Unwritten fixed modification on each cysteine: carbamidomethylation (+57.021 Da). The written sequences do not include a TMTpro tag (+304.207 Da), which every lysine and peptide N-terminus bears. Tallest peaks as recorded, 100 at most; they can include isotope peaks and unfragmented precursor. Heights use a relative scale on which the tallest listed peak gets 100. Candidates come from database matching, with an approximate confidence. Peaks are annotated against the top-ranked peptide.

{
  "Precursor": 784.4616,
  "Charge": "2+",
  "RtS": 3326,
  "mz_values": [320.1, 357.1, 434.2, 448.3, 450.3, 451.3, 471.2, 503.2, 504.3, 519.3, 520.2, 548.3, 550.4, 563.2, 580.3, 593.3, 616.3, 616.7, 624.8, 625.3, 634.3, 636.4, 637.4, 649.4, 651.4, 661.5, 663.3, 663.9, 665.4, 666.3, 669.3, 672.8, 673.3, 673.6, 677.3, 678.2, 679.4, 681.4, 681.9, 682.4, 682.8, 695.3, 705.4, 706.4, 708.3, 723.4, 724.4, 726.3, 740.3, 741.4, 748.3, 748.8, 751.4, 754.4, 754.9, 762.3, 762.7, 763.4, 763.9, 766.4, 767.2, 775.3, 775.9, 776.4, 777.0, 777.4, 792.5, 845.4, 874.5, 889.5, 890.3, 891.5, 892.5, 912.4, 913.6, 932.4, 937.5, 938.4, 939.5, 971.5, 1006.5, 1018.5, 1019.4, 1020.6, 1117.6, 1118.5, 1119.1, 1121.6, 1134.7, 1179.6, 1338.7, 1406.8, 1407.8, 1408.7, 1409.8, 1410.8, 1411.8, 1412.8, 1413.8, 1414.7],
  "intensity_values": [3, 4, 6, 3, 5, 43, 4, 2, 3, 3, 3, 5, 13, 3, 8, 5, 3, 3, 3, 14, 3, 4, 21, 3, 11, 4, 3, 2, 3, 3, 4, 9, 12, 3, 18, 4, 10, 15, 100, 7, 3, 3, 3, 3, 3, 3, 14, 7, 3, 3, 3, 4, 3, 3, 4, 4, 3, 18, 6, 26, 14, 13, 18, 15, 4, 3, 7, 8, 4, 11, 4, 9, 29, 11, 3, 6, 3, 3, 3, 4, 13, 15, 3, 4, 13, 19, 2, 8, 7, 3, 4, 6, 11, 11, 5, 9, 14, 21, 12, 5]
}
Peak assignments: y1 +K = 451.3, y2 +V = 550.4, y3 +E = 679.4, y4 +I = 792.5, y5 +V = 891.5, y6 +E = 1020.6, y7 +N = 1134.7, b1 +E = 434.2, b2 +N = 548.3, b3 +E = 677.3, b4 +V = 776.4, b5 +I = 889.5, b6 +E = 1018.5, b7 +V = 1117.6, a3 = 649.4, precursor-H2O++ = 775.3, b3 13C = 678.2, b6 13C = 1019.4
Plausible peptides:
1. ENEVIEVK	99%
Modifications: only the fixed ones; Formula: C57[13C]14H120N12[15N]4O22; Monoisotopic mass: 1566.9114 Da; Mass error: -1.8 ppm; Share of listed intensity explained: 23%; Backbone bonds with an ion: 7 of 7; From protein: Zinc fingers and homeoboxes protein 2 (ZHX2, Q9Y6X8); Protein's organism: Homo sapiens; Neutral mass: 1566.909 Da

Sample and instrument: The sample originates from Homo sapiens. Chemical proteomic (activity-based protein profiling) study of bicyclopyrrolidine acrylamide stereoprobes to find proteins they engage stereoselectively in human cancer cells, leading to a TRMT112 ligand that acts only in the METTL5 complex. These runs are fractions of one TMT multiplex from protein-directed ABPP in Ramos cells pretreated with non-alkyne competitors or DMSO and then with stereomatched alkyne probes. Recorded for this sample: strain: Ramos; material: cells; extract: streptavidin enrichment of probe-labelled proteins (protein-directed ABPP); method: TMT multiplex, MS3, Orbitrap; multiplexed conditions: DMSO or competitors FWG-1A, FWG-1B, FWG-2A, FWG-2B (50 µM, 3 h) followed by alkyne probes FWG-3A, FWG-3B, FWG-4A, FWG-4B (10 µM, 1 h); fraction: 04. Protein digestion was performed with trypsin. Tandem mass spectra were obtained by CID. MS2 resolution: low (0.5 m/z tolerance).